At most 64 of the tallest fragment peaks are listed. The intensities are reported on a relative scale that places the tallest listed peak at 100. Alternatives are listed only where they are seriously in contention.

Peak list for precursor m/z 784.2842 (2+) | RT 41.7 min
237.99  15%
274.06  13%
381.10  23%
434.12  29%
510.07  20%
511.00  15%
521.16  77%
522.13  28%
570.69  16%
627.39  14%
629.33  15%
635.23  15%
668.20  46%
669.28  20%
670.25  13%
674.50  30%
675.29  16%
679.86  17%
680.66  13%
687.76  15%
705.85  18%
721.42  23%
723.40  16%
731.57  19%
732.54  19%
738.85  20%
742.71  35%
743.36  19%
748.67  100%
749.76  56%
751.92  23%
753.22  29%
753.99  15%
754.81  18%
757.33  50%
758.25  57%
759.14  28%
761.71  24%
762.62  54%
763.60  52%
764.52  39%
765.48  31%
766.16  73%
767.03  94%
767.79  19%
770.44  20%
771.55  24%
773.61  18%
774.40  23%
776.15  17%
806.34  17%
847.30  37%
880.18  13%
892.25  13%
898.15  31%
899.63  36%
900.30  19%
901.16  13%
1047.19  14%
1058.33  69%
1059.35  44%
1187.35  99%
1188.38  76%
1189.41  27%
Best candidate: [Carbamidomethyl]-YC[Carbamidomethyl]EC[Carbamidomethyl]DDFSC[Carbamidomethyl]VR - 0.90
Formula: C62H90N18O24S3; Monoisotopic mass: 1566.5537 Da; Backbone bonds with an ion: 7 of 10; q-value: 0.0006
Identified fragments:
- y2, 274.06
- b2, 381.10
- y3, 434.12
- b3, 510.07
- y4, 521.16
- y4 isotope, 522.13
- y5, 668.20
- y5 isotope, 669.28
- y7, 898.15
- b6, 900.30
- b6 isotope, 901.16
- b7, 1047.19
- y8, 1058.33
- y8 isotope, 1059.35
- y9, 1187.35
- y9 isotope, 1188.38

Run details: The proteins underwent trypsin digestion. The method of fragmentation was CID. The fragment scans are low resolution (about ±0.5 m/z).